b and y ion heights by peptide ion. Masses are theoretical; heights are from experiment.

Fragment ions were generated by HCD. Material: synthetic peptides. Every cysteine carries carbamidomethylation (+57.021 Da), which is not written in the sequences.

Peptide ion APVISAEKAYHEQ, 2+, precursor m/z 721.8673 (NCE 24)
mz:147.08 int:8 (y1+)
mz:169.10 int:46 (b2+)
mz:268.17 int:100 (b3+)
mz:276.12 int:21 (y2+)
mz:381.25 int:52 (b4+)
mz:413.18 int:42 (y3+)
mz:468.28 int:20 (b5+)
mz:488.23 int:2 (y8++)
mz:531.75 int:11 (y9++)
mz:539.32 int:8 (b6+)
mz:576.24 int:17 (y4+)
mz:584.31 int:23 (b11++)
mz:588.29 int:48 (y10++)
mz:637.82 int:22 (y11++)
mz:647.28 int:26 (y5+)
mz:648.83 int:98 (b12++)
mz:668.36 int:15 (b7+)
mz:686.35 int:67 (y12++)
mz:775.37 int:20 (y6+)
mz:796.46 int:9 (b8+)
mz:867.49 int:11 (b9+)
mz:904.42 int:20 (y7+)
mz:975.45 int:26 (y8+)
mz:1030.56 int:14 (b10+)
mz:1062.49 int:74 (y9+)
mz:1167.62 int:19 (b11+)
mz:1175.57 int:36 (y10+)
mz:1274.64 int:16 (y11+)
mz:1296.66 int:4 (b12+)

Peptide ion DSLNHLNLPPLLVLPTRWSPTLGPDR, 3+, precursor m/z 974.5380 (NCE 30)
mz:175.12 int:12 (y1+)
mz:316.15 int:2 (b3+)
mz:430.19 int:4 (b4+)
mz:567.25 int:25 (b5+)
mz:680.34 int:25 (b6+)
mz:691.86 int:2 (y12++)
mz:748.40 int:4 (y13++)
mz:794.38 int:16 (b7+)
mz:869.50 int:7 (b16++)
mz:907.46 int:29 (b8+)
mz:959.55 int:7 (y17++)
mz:1008.08 int:100 (y18++)
mz:1028.52 int:2 (y9+)
mz:1064.62 int:20 (y19++)
mz:1121.64 int:54 (y20++)
mz:1178.18 int:29 (y21++)
mz:1246.71 int:7 (y22++)
mz:1303.73 int:2 (y23++)

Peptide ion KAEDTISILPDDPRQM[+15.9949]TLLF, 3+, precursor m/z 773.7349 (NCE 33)
mz:166.09 int:100 (y1+)
mz:200.14 int:3 (b2+)
mz:279.17 int:62 (y2+)
mz:329.18 int:6 (b3+)
mz:373.19 int:6 (b7++)
mz:429.73 int:3 (b8++)
mz:444.21 int:13 (b4+)
mz:486.27 int:5 (b9++)
mz:511.28 int:3 (y8++)
mz:545.26 int:9 (b5+)
mz:640.34 int:8 (y5+)
mz:658.34 int:26 (b6+)
mz:674.83 int:8 (y11++)
mz:745.37 int:44 (b7+)
mz:776.40 int:2 (b14++)
mz:840.43 int:25 (b15++)
mz:858.46 int:83 (b8+)
mz:913.95 int:2 (b16++)
mz:924.50 int:2 (y7+)
mz:964.48 int:21 (b17++)
mz:971.54 int:42 (b9+)
mz:1021.02 int:13 (b18++)
mz:1021.55 int:30 (y8+)
mz:1077.56 int:4 (b19++)
mz:1298.65 int:15 (b12+)
mz:1348.66 int:7 (y11+)

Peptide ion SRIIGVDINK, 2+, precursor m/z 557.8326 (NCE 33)
mz:147.11 int:12 (y1+)
mz:261.16 int:21 (y2+)
mz:371.22 int:2 (b7++)
mz:374.24 int:8 (y3+)
mz:470.31 int:6 (b4+)
mz:489.27 int:3 (y4+)
mz:527.33 int:5 (b5+)
mz:626.40 int:10 (b6+)
mz:645.36 int:3 (y6+)
mz:741.43 int:100 (b7+)
mz:758.44 int:2 (y7+)
mz:854.51 int:18 (b8+)
mz:871.52 int:4 (y8+)
mz:968.55 int:15 (b9+)

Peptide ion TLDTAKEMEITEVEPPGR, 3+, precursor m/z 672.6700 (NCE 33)
mz:175.12 int:6 (y1+)
mz:213.63 int:8 (y4++)
mz:215.14 int:13 (b2+)
mz:329.19 int:7 (y3+)
mz:330.17 int:6 (b3+)
mz:426.25 int:100 (y4+)
mz:431.21 int:2 (b4+)
mz:502.25 int:5 (b5+)
mz:510.24 int:3 (b9++)
mz:555.29 int:28 (y5+)
mz:566.78 int:1 (b10++)
mz:617.31 int:3 (b11++)
mz:654.36 int:27 (y6+)
mz:759.39 int:6 (b7+)
mz:783.40 int:17 (y7+)
mz:884.45 int:18 (y8+)
mz:890.43 int:5 (b8+)
mz:892.93 int:1 (b16++)
mz:901.44 int:4 (y16++)
mz:997.53 int:3 (y9+)
mz:1019.47 int:21 (b9+)
mz:1132.56 int:6 (b10+)
mz:1257.61 int:2 (y11+)
mz:1362.65 int:2 (b12+)

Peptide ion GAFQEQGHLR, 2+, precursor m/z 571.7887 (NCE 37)
mz:129.07 int:8 (b2+)
mz:175.12 int:33 (y1+)
mz:276.13 int:45 (b3+)
mz:288.20 int:22 (y2+)
mz:305.67 int:1 (y5++)
mz:404.19 int:2 (b4+)
mz:425.26 int:9 (y3+)
mz:434.23 int:2 (y7++)
mz:482.28 int:50 (y4+)
mz:507.76 int:5 (y8++)
mz:533.24 int:1 (b5+)
mz:610.34 int:66 (y5+)
mz:739.38 int:100 (y6+)
mz:855.37 int:1 (b8+)
mz:867.44 int:54 (y7+)
mz:1014.51 int:12 (y8+)

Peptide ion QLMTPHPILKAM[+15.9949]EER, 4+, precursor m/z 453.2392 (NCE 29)
mz:175.12 int:7 (y1+)
mz:242.15 int:2 (b2+)
mz:304.16 int:9 (y2+)
mz:368.20 int:30 (y9+++)
mz:390.19 int:3 (y6++)
mz:413.89 int:41 (y10+++)
mz:446.24 int:22 (y11+++)
mz:446.73 int:12 (y7++)
mz:479.92 int:12 (y12+++)
mz:503.27 int:8 (y8++)
mz:523.60 int:5 (y13+++)
mz:551.80 int:100 (y9++)
mz:580.24 int:4 (y4+)
mz:620.33 int:9 (y10++)
mz:651.28 int:12 (y5+)
mz:668.86 int:9 (y11++)
mz:719.38 int:4 (y12++)
mz:779.37 int:8 (y6+)
mz:892.46 int:10 (y7+)
mz:1005.54 int:1 (y8+)
mz:1102.59 int:6 (y9+)

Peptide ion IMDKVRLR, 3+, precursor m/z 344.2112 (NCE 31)
mz:175.12 int:13 (y1+)
mz:272.19 int:2 (y4++)
mz:288.20 int:4 (y2+)
mz:336.24 int:48 (y5++)
mz:393.75 int:32 (y6++)
mz:459.27 int:100 (y7++)
mz:743.42 int:1 (b6+)

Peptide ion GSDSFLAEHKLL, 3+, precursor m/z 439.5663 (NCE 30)
mz:132.10 int:30 (y1+)
mz:145.06 int:89 (b2+)
mz:187.14 int:30 (y3++)
mz:245.19 int:28 (y2+)
mz:255.67 int:8 (y4++)
mz:260.09 int:8 (b3+)
mz:355.71 int:39 (y6++)
mz:373.28 int:38 (y3+)
mz:412.26 int:77 (y7++)
mz:485.79 int:72 (y8++)
mz:510.34 int:50 (y4+)
mz:529.31 int:85 (y9++)
mz:586.82 int:85 (y10++)
mz:639.38 int:33 (y5+)
mz:710.42 int:100 (y6+)
mz:823.50 int:58 (y7+)
mz:970.57 int:10 (y8+)

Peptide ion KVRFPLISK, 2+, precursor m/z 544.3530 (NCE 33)
mz:147.11 int:48 (y1+)
mz:234.14 int:100 (y2+)
mz:314.70 int:5 (b5++)
mz:347.23 int:16 (y3+)
mz:371.24 int:37 (b6++)
mz:384.27 int:9 (b3+)
mz:427.78 int:20 (b7++)
mz:471.30 int:12 (b8++)
mz:480.31 int:9 (y8++)
mz:531.34 int:9 (b4+)
mz:557.37 int:4 (y5+)
mz:704.43 int:4 (y6+)
mz:741.48 int:67 (b6+)
mz:854.56 int:70 (b7+)
mz:860.54 int:7 (y7+)
mz:941.59 int:19 (b8+)
mz:959.60 int:17 (y8+)

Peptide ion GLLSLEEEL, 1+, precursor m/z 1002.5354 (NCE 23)
mz:261.14 int:2 (y2+)
mz:284.20 int:5 (b3+)
mz:371.23 int:10 (b4+)
mz:390.19 int:4 (y3+)
mz:484.31 int:19 (b5+)
mz:519.23 int:10 (y4+)
mz:613.36 int:42 (b6+)
mz:632.31 int:16 (y5+)
mz:719.35 int:21 (y6+)
mz:742.40 int:62 (b7+)
mz:832.43 int:15 (y7+)
mz:871.44 int:100 (b8+)

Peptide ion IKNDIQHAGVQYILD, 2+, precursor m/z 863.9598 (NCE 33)
mz:242.19 int:19 (b2+)
mz:247.13 int:28 (y2+)
mz:356.23 int:7 (b3+)
mz:360.21 int:2 (y3+)
mz:460.75 int:3 (b8++)
mz:471.26 int:13 (b4+)
mz:489.26 int:10 (b9++)
mz:538.80 int:19 (b10++)
mz:584.34 int:7 (b5+)
mz:602.83 int:100 (b11++)
mz:628.84 int:3 (y11++)
mz:684.36 int:70 (b12++)
mz:712.40 int:7 (b6+)
mz:740.90 int:16 (b13++)
mz:807.42 int:7 (y14++)
mz:849.46 int:16 (b7+)
mz:920.49 int:16 (b8+)
mz:977.52 int:8 (b9+)
mz:1015.52 int:4 (y9+)
mz:1076.58 int:26 (b10+)
mz:1143.58 int:2 (y10+)
mz:1204.64 int:24 (b11+)
mz:1367.71 int:20 (b12+)
mz:1480.79 int:7 (b13+)
mz:1485.73 int:3 (y13+)

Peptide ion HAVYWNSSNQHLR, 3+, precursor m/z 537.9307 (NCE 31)
mz:175.12 int:38 (y1+)
mz:209.10 int:100 (b2+)
mz:213.13 int:10 (y3++)
mz:277.16 int:2 (y4++)
mz:288.20 int:36 (y2+)
mz:308.17 int:51 (b3+)
mz:329.16 int:19 (b5++)
mz:334.19 int:14 (y5++)
mz:377.70 int:14 (y6++)
mz:386.18 int:11 (b6++)
mz:421.22 int:20 (y7++)
mz:425.26 int:53 (y3+)
mz:429.70 int:7 (b7++)
mz:471.24 int:92 (b4+)
mz:478.24 int:9 (y8++)
mz:553.32 int:38 (y4+)
mz:571.28 int:15 (y9++)
mz:594.27 int:2 (b10++)
mz:652.81 int:16 (y10++)
mz:657.31 int:42 (b5+)
mz:662.79 int:3 (b11++)
mz:667.36 int:70 (y5+)
mz:702.34 int:10 (y11++)
mz:719.34 int:3 (b12++)
mz:737.86 int:7 (y12++)
mz:754.40 int:68 (y6+)
mz:771.36 int:31 (b6+)
mz:841.43 int:72 (y7+)
mz:858.39 int:6 (b7+)
mz:945.42 int:3 (b8+)
mz:955.47 int:46 (y8+)
mz:1059.46 int:2 (b9+)
mz:1141.55 int:13 (y9+)
mz:1187.52 int:5 (b10+)
mz:1304.61 int:3 (y10+)